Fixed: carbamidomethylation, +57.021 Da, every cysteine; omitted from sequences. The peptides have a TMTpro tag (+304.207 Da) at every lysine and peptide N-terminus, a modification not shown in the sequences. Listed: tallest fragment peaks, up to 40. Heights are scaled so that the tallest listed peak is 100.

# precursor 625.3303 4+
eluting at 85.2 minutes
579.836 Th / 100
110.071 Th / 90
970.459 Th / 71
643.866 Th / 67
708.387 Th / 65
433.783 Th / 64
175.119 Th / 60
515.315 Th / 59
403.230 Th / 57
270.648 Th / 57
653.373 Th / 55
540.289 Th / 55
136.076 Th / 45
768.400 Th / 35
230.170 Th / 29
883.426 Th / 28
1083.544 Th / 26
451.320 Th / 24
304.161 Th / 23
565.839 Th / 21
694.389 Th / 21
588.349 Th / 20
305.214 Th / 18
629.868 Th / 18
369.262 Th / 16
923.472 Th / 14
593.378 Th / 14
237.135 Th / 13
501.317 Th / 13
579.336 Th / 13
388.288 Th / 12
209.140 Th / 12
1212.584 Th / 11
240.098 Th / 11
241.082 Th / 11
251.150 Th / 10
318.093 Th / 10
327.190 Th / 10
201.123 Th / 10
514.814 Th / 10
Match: KEYEQELSDDLHVER (99%)
PTMs: only the fixed ones | Molecular formula: C96[13C]14H174N24[15N]4O37 | Mass error: -1.0 ppm | Backbone bonds with an ion: 14 of 14 | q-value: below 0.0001 | From protein: Large ribosomal subunit protein mL55 (MRPL55, Q7Z7F7) | Residues: 104-118 | Taxon: Homo sapiens | Neutral mass: 2497.292 Da | Stretches of unproven order: none
Fragment annotation: 110.071 -> imm. H, 136.076 -> imm. Y, 175.119 -> y1+, 201.123 -> internal LS, 209.140 -> internal HV-CO, 237.135 -> internal HV, 251.150 -> internal LH, 270.648 -> y4++, 304.161 -> y2+, 305.214 -> whole tag, 318.093 -> internal SDD, 327.190 -> y5++, 369.262 -> b1++, 403.230 -> y3+, 433.783 -> b2++, 515.315 -> b3++, 540.289 -> y4+, 579.836 -> b4++, 643.866 -> b5++, 653.373 -> y5+, 708.387 -> b6++, 768.400 -> y6+, 883.426 -> y7+, 923.472 -> b10++, 970.459 -> y8+, 1083.544 -> y9+, 1212.584 -> y10+

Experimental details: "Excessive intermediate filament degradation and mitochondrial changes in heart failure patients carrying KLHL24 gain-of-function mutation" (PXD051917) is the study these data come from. Species: Homo sapiens. Protein digestion was performed with trypsin. Which instrument and fragmentation? Orbitrap Exploris 480 and HCD.